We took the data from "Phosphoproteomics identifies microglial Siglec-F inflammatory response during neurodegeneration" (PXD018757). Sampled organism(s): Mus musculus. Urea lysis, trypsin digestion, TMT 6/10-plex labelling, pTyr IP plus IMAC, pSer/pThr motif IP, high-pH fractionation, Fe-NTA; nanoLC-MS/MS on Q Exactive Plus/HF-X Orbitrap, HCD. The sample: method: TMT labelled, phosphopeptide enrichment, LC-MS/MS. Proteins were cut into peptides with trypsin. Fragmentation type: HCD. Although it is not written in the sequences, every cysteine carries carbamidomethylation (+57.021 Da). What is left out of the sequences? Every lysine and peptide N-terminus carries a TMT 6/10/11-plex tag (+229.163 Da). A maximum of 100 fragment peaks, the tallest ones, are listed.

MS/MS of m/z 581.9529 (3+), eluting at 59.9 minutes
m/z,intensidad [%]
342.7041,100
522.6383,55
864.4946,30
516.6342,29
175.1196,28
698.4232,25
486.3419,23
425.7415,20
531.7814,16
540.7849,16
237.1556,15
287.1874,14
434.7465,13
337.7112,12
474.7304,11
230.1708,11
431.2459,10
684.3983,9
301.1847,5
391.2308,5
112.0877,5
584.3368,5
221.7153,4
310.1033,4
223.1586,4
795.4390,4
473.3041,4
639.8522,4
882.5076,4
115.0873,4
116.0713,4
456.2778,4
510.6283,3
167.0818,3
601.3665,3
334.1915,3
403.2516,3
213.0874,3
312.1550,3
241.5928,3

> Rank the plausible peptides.
* SRQT[Phospho]PS[Phospho]PDVVLR (very high)

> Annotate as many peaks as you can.
112.0877 (immonium R-NH3), 175.1196 (y1), 213.0874 (int PD), 230.1708 (tag ion), 237.1556 (b2²⁺), 301.1847 (b3²⁺), 312.1550 (int PDV), 342.7041 (b4-H3PO4²⁺), 391.2308 (b5-H3PO4²⁺), 456.2778 (b2-NH3), 473.3041 (b2), 474.7304 (b6-H3PO4²⁺), 486.3419 (y4), 584.3368 (b3-NH3), 601.3665 (b3), 684.3983 (b4-H3PO4), 698.4232 (y6), 864.4946 (y8-H3PO4)

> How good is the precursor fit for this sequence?
The theoretical value, m/z 581.9513, yields a relative error of +2.8 ppm.

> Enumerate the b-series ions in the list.
b2 and b3.